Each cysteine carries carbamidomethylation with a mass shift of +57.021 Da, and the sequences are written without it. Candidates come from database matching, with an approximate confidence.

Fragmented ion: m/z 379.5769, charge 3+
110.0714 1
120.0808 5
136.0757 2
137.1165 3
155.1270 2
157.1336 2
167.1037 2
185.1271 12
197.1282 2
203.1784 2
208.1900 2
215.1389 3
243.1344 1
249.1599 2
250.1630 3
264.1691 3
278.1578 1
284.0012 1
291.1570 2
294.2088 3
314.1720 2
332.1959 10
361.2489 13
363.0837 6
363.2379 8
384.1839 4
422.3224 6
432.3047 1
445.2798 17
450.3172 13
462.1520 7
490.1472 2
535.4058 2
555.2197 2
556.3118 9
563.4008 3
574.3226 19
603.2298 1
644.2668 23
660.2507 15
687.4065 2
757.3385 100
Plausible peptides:
1. K[Label:13C(6)15N(2)]VTILELFR[Label:13C(6)15N(4)], probability 0.99
Modifications: a heavy SILAC label on K1 and a heavy SILAC label on R9; Monoisotopic mass: 1135.7084 Da; Precursor error: +0.4 ppm; Backbone bonds with an ion: 5 of 8; Protein match: Solute carrier family 2, facilitated glucose transporter member 1 (SLC2A1, P11166); Taxon: Homo sapiens
Peak assignments: immonium F 120.08, y(1) 185.13, a(2) 208.19, y(2) 332.20, a(4) 422.32, b(4)-H2O 432.30, y(3) 445.28, b(4) 450.32, a(5) 535.41, y(4)-H2O 556.31, b(5) 563.40, y(4) 574.32, y(5) 687.41

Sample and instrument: This sample is of Homo sapiens origin. enzyme=trypsin. Acquisition was done on Orbitrap Fusion Lumos. The software merged each recognised isotope cluster into one peak at charge 1.